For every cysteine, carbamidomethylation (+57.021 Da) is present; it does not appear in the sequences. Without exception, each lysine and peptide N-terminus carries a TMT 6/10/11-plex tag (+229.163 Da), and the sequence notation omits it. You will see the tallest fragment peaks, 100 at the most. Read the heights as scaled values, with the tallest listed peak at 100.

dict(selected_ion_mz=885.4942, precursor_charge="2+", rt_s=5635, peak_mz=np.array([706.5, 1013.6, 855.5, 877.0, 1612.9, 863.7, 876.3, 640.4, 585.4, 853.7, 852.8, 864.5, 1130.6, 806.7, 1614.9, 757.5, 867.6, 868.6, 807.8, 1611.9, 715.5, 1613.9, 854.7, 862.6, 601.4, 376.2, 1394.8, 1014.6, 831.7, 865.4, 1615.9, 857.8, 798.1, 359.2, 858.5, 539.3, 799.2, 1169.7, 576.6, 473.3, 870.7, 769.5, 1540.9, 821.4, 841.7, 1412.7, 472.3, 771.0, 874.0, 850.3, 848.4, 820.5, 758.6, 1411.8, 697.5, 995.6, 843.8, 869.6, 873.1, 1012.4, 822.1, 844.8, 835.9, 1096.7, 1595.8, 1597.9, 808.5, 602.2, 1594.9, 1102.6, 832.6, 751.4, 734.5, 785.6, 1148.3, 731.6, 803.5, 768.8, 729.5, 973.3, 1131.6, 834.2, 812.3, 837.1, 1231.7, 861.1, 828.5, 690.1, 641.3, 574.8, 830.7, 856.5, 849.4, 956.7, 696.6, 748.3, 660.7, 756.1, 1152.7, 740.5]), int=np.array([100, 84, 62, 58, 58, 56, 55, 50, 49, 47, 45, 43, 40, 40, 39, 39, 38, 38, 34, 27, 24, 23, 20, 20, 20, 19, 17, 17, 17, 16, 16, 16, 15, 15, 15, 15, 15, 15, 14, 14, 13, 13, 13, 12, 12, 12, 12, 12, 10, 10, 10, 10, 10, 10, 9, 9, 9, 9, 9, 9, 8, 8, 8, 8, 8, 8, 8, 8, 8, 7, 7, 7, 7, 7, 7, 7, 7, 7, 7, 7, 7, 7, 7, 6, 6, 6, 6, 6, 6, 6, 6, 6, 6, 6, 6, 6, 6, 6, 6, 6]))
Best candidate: EIERPFETYK
Confidence: 0.99
Formula: C76[13C]8H130N16[15N]2O23 | Theoretical neutral mass: 1768.9765 Da | Precursor error: -1.5 ppm | Bond coverage: 8 of 9 | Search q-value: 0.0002 | Organism: Homo sapiens | Measured neutral mass: 1768.974 Da | Residues the ladder does not order: P5-F6
Fragment annotation: y1 376.2, y2 539.3, y3 640.4, y4 769.5, y6 1013.6, y7 1169.7, y7++ 585.4, y9 1411.8, y9++ 706.5, b1 359.2, b2 472.3, b3 601.4, b4 757.5, b7 1130.6, b8 1231.7, y4-H2O 751.4, y6-H2O 995.6, y7-NH3 1152.7, b4-NH3 740.5, a4 729.5, a7 1102.6, b9 or y9-NH3 1394.8, p-H2O++ 876.3, b3 M+1 602.2, y3 M+1 641.3, b4 M+1 758.6, y6 M+1 1014.6, b7 M+1 1131.6

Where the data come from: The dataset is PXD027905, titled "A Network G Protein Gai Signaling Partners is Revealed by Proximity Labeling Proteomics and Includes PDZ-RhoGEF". This sample is of Homo sapiens origin. enzyme=trypsin. The spectra come from Orbitrap Fusion, and fragmentation was by CID. Low-resolution MS/MS; allow 0.5 m/z on fragment masses.